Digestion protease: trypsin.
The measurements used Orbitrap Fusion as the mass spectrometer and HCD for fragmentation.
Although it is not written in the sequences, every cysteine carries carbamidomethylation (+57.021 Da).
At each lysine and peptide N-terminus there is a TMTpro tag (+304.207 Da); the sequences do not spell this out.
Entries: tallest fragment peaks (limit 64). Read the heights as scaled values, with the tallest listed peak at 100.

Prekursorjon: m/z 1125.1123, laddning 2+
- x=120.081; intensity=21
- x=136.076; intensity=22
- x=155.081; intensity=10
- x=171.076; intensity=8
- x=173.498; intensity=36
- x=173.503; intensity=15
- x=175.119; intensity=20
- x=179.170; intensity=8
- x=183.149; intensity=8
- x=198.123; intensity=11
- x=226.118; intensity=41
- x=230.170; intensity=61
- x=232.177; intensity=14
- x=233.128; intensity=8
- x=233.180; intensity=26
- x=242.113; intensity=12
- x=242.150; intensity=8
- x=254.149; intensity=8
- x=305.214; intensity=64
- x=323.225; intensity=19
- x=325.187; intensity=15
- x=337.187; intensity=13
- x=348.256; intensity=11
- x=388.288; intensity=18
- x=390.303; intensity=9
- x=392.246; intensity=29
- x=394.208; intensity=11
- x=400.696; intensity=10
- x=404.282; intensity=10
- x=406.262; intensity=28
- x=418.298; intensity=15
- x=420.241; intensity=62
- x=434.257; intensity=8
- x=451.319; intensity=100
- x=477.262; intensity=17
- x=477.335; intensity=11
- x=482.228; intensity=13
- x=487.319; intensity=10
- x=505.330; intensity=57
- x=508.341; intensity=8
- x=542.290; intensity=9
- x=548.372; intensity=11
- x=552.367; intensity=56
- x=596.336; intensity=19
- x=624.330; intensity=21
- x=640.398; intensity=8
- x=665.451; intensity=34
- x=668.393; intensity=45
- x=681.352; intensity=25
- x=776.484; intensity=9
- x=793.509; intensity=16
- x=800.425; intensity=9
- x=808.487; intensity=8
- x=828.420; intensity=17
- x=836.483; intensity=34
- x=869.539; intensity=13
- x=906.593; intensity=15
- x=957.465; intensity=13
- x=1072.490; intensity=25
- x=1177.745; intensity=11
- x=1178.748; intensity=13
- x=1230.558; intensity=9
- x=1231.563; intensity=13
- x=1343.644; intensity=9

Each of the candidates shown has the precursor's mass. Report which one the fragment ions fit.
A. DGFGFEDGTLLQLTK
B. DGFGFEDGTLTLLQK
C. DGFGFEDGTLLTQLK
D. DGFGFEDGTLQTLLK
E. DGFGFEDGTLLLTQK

A
Matched ions (b and y): 15 for A, 12 for B, 13 for C, 12 for D and 13 for E.

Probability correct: 99%
Fragment ions: 120.081 Imm-F | 305.214 whole tag | 392.246 a(1) | 420.241 b(1) | 451.319 y(1) | 477.262 b(2) | 552.367 y(2) | 596.336 a(3) | 624.330 b(3) | 665.451 y(3) | 681.352 b(4) | 776.484 y(4)-NH3 | 793.509 y(4) | 800.425 a(5) | 828.420 b(5) | 906.593 y(5) | 957.465 b(6) | 1072.490 b(7) | 1177.745 y(8) | 1178.748 y(8) iso1 | 1230.558 b(9) | 1231.563 b(9) iso1 | 1343.644 b(10)